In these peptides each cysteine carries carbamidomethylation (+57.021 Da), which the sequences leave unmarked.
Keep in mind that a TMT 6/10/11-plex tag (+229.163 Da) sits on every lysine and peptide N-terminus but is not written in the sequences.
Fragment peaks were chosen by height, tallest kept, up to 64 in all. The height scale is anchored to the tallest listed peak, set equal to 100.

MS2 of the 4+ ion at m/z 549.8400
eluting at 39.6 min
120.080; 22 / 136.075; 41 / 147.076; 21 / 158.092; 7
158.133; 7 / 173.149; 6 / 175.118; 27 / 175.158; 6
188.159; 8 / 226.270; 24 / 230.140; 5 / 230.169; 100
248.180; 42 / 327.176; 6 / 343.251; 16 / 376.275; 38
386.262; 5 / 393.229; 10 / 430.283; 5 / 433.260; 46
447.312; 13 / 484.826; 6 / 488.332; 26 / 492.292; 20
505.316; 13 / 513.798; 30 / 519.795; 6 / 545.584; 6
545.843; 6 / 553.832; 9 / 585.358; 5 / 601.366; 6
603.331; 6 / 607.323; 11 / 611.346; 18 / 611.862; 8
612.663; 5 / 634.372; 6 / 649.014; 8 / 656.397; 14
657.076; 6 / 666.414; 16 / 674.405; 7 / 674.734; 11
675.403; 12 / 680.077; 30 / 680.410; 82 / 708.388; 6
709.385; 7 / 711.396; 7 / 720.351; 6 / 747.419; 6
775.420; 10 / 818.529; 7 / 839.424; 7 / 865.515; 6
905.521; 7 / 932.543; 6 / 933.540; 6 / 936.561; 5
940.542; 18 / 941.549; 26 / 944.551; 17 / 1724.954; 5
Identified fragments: 376.275 -> y1 +K, 505.316 -> y2 +E, 488.332 -> y4(2+) +KL, 545.843 -> y5(2+) +D, 666.414 -> y7(2+) +IQ, 393.229 -> b1 +Y, 865.515 -> b3 +KD, 433.260 -> b3(2+), 553.832 -> b5(2+) +IQ, 611.346 -> b6(2+) +D, 601.366 -> y3-NH3, 545.584 -> parent-NH3(4+), 136.075 -> imm Y, 230.169 -> tag ion
Putative peptide: YKDIQDKLEK [very strong]
Cleavages seen: 6 of 9
Protein: Structural maintenance of chromosomes protein 6 (SMC6, Q96SB8)
Taxon: Homo sapiens
Order not fixed by the main ion series: K2-D3, I4-Q5, K7-L8

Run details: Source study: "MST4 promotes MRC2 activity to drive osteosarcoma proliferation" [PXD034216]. The sample comes from Homo sapiens. The sample: strain: SaOS-2; material: osteosarcoma cells; tmt mix: MST4 overexpression and empty vector control, three replicates each. Digestion protease: trypsin. Instrument: Orbitrap Fusion, HCD.